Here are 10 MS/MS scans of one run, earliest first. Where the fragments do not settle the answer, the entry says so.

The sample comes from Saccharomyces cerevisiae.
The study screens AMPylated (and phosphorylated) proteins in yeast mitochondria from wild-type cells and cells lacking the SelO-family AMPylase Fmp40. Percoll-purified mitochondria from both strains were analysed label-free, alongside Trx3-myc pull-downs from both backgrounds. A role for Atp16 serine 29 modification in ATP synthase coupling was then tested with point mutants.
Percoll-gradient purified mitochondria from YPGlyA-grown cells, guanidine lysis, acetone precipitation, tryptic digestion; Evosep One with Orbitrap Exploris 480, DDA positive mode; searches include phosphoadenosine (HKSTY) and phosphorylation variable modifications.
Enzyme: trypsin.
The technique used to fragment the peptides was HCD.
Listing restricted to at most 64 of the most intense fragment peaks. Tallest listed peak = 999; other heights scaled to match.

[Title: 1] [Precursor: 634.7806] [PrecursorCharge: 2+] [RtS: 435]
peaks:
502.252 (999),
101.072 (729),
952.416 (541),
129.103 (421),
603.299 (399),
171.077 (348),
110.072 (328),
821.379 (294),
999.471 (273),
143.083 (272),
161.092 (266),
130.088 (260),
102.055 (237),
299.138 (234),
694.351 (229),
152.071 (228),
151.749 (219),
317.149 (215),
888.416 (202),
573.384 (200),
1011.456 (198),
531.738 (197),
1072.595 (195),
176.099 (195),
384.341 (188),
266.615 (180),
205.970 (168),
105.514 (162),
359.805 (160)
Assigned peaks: 101.072 (imm Q), 102.055 (imm E), 129.103 (y1-H2O), 130.088 (y1-NH3), 161.092 (a2), 171.077 (b2-H2O), 299.138 (b3-H2O), 317.149 (b3), 502.252 (y4), 531.738 (y9-H2O 2+), 603.299 (y5), 821.379 (y7), 888.416 (y8-CH4SO), 952.416 (y8)
Best match: STQMAM[Oxidation]TPEEK
Estimated probability: 85%
Close rivals: other (prob. 15%)
Modified residues: oxidation on M6
Molecular formula: C50H85N13O21S2
Theoretical neutral mass: 1267.5424 Da
Explained intensity: 63%
Backbone bonds with an ion: 4 of 10
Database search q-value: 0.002
Neutral mass: 1267.547 Da

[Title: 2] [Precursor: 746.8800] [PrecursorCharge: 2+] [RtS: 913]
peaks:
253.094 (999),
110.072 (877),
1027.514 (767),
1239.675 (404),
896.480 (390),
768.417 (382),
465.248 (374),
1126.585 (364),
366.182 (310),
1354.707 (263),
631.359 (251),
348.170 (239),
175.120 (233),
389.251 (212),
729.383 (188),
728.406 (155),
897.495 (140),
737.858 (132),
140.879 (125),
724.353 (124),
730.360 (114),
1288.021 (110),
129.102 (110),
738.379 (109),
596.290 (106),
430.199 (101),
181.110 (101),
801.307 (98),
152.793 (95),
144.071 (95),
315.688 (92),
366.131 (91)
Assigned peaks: 110.072 (imm H), 175.120 (y1), 253.094 (b2), 348.170 (b3-H2O), 366.182 (b3), 465.248 (b4), 596.290 (b5), 631.359 (y5), 724.353 (b6), 737.858 (parent-NH3 2+), 768.417 (y6), 896.480 (y7), 1027.514 (y8), 1126.585 (y9), 1239.675 (y10), 1354.707 (y11)
Best match: HDLVMQHTLQNR picked at isotope +1
Estimated probability: 99%
Modified residues: none
Molecular formula: C62H102N22O19S
Theoretical neutral mass: 1490.7412 Da
Explained intensity: 76%
Backbone bonds with an ion: 8 of 11
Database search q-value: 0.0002
Neutral mass: 1491.745 Da (M+1 peak)

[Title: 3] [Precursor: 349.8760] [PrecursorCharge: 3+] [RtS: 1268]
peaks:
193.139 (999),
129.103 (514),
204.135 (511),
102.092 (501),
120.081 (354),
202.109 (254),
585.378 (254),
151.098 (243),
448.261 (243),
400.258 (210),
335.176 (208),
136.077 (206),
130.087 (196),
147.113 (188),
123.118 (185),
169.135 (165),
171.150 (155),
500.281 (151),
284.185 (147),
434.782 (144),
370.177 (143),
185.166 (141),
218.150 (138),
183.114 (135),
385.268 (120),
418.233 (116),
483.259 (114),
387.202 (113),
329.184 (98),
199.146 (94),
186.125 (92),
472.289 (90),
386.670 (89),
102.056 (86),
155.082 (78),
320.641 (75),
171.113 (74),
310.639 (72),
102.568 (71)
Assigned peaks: 129.103 (y1-H2O), 130.087 (y1-NH3), 147.113 (y1), 186.125 (b2), 204.135 (y2), 335.176 (y3), 370.177 (b4-NH3), 387.202 (b4), 448.261 (y4), 472.289 (a5), 483.259 (b5-NH3), 500.281 (b5)
Best match: KGSNLVLMGK picked at isotope +1
Estimated probability: 99%
Modified residues: none
Molecular formula: C45H83N13O13S
Theoretical neutral mass: 1045.5954 Da
Explained intensity: 33%
Backbone bonds with an ion: 7 of 9
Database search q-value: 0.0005
Neutral mass: 1046.606 Da (M+1 peak)

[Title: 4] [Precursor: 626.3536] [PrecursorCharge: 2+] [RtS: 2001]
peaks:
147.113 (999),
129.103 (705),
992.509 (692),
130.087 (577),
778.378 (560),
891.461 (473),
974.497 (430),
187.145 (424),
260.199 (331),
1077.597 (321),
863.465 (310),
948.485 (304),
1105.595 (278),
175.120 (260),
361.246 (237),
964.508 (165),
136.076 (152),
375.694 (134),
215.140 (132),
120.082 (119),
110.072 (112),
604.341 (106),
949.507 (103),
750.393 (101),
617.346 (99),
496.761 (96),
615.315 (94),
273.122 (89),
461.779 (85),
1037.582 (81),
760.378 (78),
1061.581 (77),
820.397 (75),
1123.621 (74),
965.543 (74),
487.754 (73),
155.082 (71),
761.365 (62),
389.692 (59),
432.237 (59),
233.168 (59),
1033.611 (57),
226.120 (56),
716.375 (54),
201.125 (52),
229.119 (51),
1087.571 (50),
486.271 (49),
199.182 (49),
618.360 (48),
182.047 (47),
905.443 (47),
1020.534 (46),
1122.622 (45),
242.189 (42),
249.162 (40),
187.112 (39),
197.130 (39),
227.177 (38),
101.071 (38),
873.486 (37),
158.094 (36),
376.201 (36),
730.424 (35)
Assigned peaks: 129.103 (y1-H2O), 130.087 (y1-NH3), 136.076 (imm Y), 147.113 (y1), 187.145 (a2), 197.130 (b2-H2O), 201.125 (int. LD-CO), 215.140 (b2), 229.119 (int. LD), 242.189 (y2-H2O), 260.199 (y2), 361.246 (y3), 389.692 (b6 2+), 461.779 (y7 2+), 486.271 (b4), 487.754 (b8-H2O 2+), 496.761 (b8 2+), 615.315 (b5), 617.346 (parent-H2O 2+), 778.378 (b6), 863.465 (a7), 891.461 (b7), 974.497 (b8-H2O), 992.509 (b8), 1020.534 (y8-NH3), 1077.597 (a9), 1105.595 (b9)
Best match: TLDREYITLK
Estimated probability: 99%
Modified residues: none
Molecular formula: C56H94N14O18
Theoretical neutral mass: 1250.6871 Da
Explained intensity: 71%
Backbone bonds with an ion: 8 of 9
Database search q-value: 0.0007
Neutral mass: 1250.693 Da

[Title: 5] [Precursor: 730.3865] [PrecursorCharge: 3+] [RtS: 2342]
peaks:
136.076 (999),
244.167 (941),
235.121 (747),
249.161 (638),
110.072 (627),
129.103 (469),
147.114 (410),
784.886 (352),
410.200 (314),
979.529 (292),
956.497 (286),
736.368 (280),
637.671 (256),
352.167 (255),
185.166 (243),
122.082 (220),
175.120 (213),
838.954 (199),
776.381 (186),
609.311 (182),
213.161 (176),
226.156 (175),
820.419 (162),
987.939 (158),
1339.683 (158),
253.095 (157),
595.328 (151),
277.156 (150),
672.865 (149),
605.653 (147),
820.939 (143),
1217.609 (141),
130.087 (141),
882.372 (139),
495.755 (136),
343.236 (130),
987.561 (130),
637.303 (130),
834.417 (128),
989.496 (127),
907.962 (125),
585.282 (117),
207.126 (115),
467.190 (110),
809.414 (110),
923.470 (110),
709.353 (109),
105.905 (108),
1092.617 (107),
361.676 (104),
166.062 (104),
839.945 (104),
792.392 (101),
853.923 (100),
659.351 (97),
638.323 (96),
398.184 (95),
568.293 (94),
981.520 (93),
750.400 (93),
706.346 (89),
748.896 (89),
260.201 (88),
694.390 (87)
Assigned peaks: 110.072 (imm H), 129.103 (y1-H2O), 130.087 (y1-NH3), 136.076 (imm Y), 147.114 (y1), 226.156 (y2-H2O), 244.167 (y2), 249.161 (a2), 277.156 (b2), 343.236 (y3), 398.184 (int. YPH), 467.190 (int. DVHD), 568.293 (int. PHYIG), 595.328 (y5), 605.653 (y16 3+), 694.390 (y6), 748.896 (y14-H2O 2+), 792.392 (y7-NH3), 809.414 (y7), 907.962 (y16 2+), 956.497 (y17 2+), 979.529 (y9), 1092.617 (y10)
Best match: LYPHYIGHN[Deamidated]LGLDVHDVPK picked at isotope +1
Estimated probability: 70%
Close rivals: LYPHYIGHNLGLDVHDVPK picked at isotope +2 (prob. 15%)
Neutral mass: 2188.138 Da (M+1 peak)

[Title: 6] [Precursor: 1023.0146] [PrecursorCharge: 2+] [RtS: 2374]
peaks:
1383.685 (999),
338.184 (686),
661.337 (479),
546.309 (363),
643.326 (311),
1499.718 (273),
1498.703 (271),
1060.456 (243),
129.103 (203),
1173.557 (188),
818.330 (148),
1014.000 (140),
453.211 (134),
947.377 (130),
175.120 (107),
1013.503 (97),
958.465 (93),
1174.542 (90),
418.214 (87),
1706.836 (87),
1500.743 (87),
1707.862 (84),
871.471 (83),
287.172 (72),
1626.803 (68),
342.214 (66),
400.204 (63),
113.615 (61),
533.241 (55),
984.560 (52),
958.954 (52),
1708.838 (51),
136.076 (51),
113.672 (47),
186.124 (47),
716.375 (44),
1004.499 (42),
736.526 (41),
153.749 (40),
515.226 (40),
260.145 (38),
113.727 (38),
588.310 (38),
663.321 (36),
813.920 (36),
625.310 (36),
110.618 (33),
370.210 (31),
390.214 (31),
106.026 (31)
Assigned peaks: 136.076 (imm Y), 175.120 (y1), 186.124 (b2), 260.145 (int. MK), 287.172 (b3), 338.184 (y2), 400.204 (b4-H2O), 418.214 (b4), 453.211 (y3), 546.309 (b5), 643.326 (b6-H2O), 661.337 (b6), 818.330 (y6), 871.471 (b8), 947.377 (y7), 958.465 (y16 2+), 984.560 (b9), 1013.503 (parent-H2O 2+), 1014.000 (parent-NH3 2+), 1060.456 (y8), 1173.557 (y9), 1383.685 (y11), 1498.703 (y12), 1499.718 (y12 M+1), 1626.803 (y13), 1706.836 (b15)
Best match: KGTMKDPIIIESYDDYR picked at isotope +1
Estimated probability: 99%
Modified residues: none
Molecular formula: C90H142N22O30S
Theoretical neutral mass: 2042.9983 Da
Explained intensity: 80%
Backbone bonds with an ion: 13 of 16
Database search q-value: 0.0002
Neutral mass: 2044.015 Da (M+1 peak)

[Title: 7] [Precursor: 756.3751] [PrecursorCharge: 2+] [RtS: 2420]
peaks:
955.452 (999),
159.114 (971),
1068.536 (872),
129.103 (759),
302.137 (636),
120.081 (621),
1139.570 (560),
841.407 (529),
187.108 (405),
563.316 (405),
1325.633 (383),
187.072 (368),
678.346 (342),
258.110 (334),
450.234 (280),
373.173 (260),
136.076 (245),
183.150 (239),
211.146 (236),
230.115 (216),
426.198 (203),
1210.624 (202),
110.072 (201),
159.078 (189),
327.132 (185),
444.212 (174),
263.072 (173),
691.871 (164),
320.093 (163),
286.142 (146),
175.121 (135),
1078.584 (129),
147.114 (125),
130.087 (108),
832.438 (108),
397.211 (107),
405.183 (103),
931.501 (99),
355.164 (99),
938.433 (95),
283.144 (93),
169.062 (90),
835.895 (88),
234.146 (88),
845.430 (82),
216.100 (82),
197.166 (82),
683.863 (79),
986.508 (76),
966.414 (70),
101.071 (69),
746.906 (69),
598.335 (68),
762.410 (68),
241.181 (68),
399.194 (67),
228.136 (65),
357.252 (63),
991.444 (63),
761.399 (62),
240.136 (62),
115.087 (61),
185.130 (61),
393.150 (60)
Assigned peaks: 110.072 (imm H), 120.081 (imm F), 129.103 (y1-H2O), 130.087 (y1-NH3), 136.076 (imm Y), 147.114 (y1), 234.146 (y2), 263.072 (b2), 320.093 (b3), 598.335 (y5), 761.399 (y6), 832.438 (y7), 931.501 (y8), 1078.584 (y9)
Best match: M[Oxidation]DGIFVAYHNISK picked at isotope +1
Estimated probability: 95%
Modified residues: oxidation on M1
Molecular formula: C68H103N17O20S
Theoretical neutral mass: 1509.7286 Da
Explained intensity: 21%
Backbone bonds with an ion: 9 of 12
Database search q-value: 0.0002
Neutral mass: 1510.736 Da (M+1 peak)

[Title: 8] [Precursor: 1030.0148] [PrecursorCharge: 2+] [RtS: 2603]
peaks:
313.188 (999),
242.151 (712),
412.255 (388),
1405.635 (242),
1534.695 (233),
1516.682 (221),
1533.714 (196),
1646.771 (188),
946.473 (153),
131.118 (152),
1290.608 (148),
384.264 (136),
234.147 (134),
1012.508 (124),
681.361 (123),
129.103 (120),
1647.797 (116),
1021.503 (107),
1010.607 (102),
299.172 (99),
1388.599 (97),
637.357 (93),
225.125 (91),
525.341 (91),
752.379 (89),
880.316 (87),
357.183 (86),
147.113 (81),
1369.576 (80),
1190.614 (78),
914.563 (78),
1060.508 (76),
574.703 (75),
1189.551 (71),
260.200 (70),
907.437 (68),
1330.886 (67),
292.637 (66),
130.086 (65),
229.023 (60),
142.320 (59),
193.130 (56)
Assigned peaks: 129.103 (y1-H2O), 130.086 (y1-NH3), 147.113 (y1), 225.125 (b2-NH3), 242.151 (b2), 260.200 (y2), 299.172 (int. QAV), 313.188 (b3), 384.264 (a4), 412.255 (b4), 525.341 (b5), 637.357 (y5), 752.379 (y6), 946.473 (y8), 1060.508 (y9), 1189.551 (y10), 1290.608 (y11), 1388.599 (y12-NH3), 1405.635 (y12), 1646.771 (y14)
Best match: LQAVIQDTENGHDEFTLK picked at isotope +1
Estimated probability: 99%
Modified residues: none
Molecular formula: C89H140N24O32
Theoretical neutral mass: 2057.0065 Da
Explained intensity: 63%
Backbone bonds with an ion: 13 of 17
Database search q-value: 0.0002
Neutral mass: 2058.015 Da (M+1 peak)

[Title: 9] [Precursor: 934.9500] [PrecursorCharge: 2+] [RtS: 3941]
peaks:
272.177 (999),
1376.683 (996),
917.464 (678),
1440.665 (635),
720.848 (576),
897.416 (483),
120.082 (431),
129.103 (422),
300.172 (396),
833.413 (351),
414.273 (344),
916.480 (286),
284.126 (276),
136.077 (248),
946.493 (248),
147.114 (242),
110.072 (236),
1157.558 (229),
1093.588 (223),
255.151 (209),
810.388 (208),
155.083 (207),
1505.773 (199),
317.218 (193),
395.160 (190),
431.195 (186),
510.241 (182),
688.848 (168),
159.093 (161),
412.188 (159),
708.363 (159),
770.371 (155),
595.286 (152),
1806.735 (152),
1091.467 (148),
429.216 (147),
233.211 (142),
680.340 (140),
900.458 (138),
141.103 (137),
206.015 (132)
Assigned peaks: 120.082 (imm F), 159.093 (imm W), 272.177 (a2), 284.126 (int. EPG), 300.172 (b2), 429.216 (b3), 431.195 (int. PGEF), 510.241 (y4), 688.848 (y13-CH4SO 2+), 720.848 (y13 2+), 810.388 (y7), 833.413 (y15-NH3 2+), 897.416 (y8), 1157.558 (y10), 1376.683 (y13-CH4SO), 1440.665 (y13)
Best match: WIEPGEFLSSNVTSM[Oxidation]R
Estimated probability: 90%
Modified residues: oxidation on M15
Molecular formula: C82H125N21O27S
Theoretical neutral mass: 1867.8774 Da
Explained intensity: 54%
Backbone bonds with an ion: 6 of 15
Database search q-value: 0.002
Neutral mass: 1867.885 Da

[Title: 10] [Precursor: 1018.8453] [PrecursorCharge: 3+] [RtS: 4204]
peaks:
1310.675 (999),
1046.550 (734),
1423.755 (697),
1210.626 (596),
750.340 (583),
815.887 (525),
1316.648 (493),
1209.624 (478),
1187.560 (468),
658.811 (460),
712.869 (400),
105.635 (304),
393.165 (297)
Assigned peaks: 658.811 (b11 2+), 750.340 (b13-H2O 2+), 815.887 (b14 2+), 1046.550 (y9), 1187.560 (b10), 1209.624 (y10), 1210.626 (y10 M+1), 1310.675 (y11), 1316.648 (b23-H2O 2+), 1423.755 (y12)
Best match: TSEFLHETLEESNLITYNTIENAEKK picked at isotope +1
Estimated probability: 60%
Close rivals: other (prob. 40%)
Neutral mass: 3053.514 Da (M+1 peak)